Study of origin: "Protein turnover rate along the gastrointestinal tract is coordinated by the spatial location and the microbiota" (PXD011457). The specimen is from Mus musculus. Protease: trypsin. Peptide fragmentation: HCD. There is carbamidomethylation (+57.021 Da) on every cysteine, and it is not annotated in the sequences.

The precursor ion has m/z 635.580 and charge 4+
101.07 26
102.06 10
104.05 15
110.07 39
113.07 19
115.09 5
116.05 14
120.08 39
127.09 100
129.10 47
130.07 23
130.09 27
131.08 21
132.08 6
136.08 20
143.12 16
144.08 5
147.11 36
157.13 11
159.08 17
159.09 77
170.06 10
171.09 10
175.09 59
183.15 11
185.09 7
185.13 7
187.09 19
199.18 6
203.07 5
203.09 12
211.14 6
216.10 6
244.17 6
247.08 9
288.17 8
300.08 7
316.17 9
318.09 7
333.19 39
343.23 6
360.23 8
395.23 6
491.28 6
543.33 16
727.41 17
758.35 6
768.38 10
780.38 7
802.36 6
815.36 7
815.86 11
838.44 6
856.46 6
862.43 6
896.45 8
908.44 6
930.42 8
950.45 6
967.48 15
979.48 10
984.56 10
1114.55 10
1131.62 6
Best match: ASQTREEQVLEHFKEPSPIWK
Match probability: 0.99
Also possible: nothing close
Modified residues: none
Calculated mass: 2538.2867 Da
Cleavages seen: 10 of 20
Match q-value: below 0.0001
Neutral mass: 2538.291 Da
Peak identities:
Q immonium	101.07
E immonium	102.06
H immonium	110.07
F immonium	120.08
y1-H2O	129.10
y1-NH3	130.09
a2	131.08
y1	147.11
b2	159.08
W immonium	159.09
y2-NH3	316.17
y2	333.19
PSPI internal	395.23
y4	543.33
y6	727.41
b7	802.36
y7-H2O	838.44
y7	856.46
b8	930.42
y8	984.56
y9	1131.62